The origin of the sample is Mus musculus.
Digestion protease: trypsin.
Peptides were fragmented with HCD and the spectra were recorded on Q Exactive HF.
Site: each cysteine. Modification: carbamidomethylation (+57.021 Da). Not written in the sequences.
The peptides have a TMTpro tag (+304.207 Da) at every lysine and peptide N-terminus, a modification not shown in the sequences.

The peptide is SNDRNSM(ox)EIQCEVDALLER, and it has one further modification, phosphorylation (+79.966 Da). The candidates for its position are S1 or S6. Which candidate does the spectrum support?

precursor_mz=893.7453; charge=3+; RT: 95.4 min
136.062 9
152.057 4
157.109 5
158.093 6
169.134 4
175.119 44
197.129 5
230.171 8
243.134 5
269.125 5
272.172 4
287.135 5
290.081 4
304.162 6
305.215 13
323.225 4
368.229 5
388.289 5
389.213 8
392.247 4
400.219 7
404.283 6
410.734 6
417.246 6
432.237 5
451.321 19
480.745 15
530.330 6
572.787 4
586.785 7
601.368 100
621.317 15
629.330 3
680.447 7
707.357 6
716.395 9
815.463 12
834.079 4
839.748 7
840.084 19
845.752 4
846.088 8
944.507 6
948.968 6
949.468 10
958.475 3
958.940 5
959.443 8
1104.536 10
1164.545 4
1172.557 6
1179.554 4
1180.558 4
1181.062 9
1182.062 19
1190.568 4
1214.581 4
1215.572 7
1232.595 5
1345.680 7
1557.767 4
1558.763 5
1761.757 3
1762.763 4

S6 is the modified position, so the peptide reads SNDRNS(ph)M(ox)EIQCEVDALLER. The evidence from b4²⁺ at 389.213, b1 at 392.247 and b3 at 621.317 fits S6 and not S1.

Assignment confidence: 99%
Fragment assignments:
y1-H2O: 157.109
y1-NH3: 158.093
y1: 175.119
internal-EI: 243.134
y2-NH3: 287.135
internal-CE: 290.081
y2: 304.162
tag ion: 305.215
b4²⁺: 389.213
b1: 392.247
y3-NH3: 400.219
y3: 417.246
b6-H3PO4²⁺: 480.745
y4: 530.330
y5: 601.368
b3: 621.317
y6: 716.395
y7: 815.463
y8: 944.507
y9: 1104.536
y10-H2O: 1214.581
y10-NH3: 1215.572
y10: 1232.595
y11: 1345.680
y13-CH4SO: 1557.767
y13-CH4SO iso1: 1558.763